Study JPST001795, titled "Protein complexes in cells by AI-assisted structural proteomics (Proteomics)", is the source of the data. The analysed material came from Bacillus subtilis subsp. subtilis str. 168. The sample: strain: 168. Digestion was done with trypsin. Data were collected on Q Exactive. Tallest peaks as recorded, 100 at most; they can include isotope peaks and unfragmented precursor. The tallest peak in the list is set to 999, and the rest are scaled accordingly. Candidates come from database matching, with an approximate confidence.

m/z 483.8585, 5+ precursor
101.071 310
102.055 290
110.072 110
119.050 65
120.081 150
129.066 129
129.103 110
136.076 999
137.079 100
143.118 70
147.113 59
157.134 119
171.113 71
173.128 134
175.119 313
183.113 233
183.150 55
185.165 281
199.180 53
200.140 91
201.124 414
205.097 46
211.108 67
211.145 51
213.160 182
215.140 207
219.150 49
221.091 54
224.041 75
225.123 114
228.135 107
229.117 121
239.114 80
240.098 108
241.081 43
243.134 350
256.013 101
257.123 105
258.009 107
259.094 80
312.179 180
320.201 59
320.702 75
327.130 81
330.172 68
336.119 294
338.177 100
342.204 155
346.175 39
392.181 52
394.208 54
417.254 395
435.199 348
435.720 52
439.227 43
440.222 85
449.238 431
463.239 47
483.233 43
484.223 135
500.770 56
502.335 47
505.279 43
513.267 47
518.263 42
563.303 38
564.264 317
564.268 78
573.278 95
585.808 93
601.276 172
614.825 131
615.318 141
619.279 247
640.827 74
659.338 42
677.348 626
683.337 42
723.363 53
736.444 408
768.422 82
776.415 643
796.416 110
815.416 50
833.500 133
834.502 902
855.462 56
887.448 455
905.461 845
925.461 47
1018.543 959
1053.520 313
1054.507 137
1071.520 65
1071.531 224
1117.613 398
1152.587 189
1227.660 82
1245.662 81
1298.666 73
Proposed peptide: QQSIKDIEEVQVLEVIDHHR
Reliability: 0.99
Runners-up: none
Elemental formula: C104H171N31O35 | Monoisotopic mass: 2414.2554 Da | Intensity explained: 60% | Cleavages seen: 12 of 19 | Protein match: Manganese-dependent inorganic pyrophosphatase (ppaC, P37487) | Organism: Bacillus subtilis
Peak labels: a1 = 101.071, immonium E = 102.055, immonium H = 110.072, internal-SI-CO = 173.128, y1 = 175.119, internal-SI-H2O = 183.113, internal-VL-CO = 185.165, internal-VQ-CO = 200.140, internal-SI = 201.124, internal-VL = 213.160, internal-IE-CO = 215.140, y3 2+ = 225.123, internal-VQ = 228.135, internal-DI = 229.117, b2-H2O = 239.114, b2-NH3 = 240.098, internal-EE-H2O = 241.081, internal-IE = 243.134, b2 = 257.123, internal-EE = 259.094, y2 = 312.179, b3-NH3 = 327.130, y5-H2O 2+ = 330.172, internal-VLE = 342.204, b4-H2O = 439.227, y3 = 449.238, b8-NH3 2+ = 463.239, y8-H2O 2+ = 500.770, y4 = 564.264, b10 2+ = 585.808, y10-NH3 2+ = 614.825, b11-H2O 2+ = 640.827, y5-H2O = 659.338, y5 = 677.348, b6-NH3 = 683.337, y6 = 776.415, b7-NH3 = 796.416, y7-H2O = 887.448, y7 = 905.461, b8-NH3 = 925.461, y8 = 1018.543, b9-H2O = 1053.520, b9-NH3 = 1054.507, b9 = 1071.531, y9 = 1117.613, b10-H2O = 1152.587, y10-H2O = 1227.660, y10 = 1245.662, b11 = 1298.666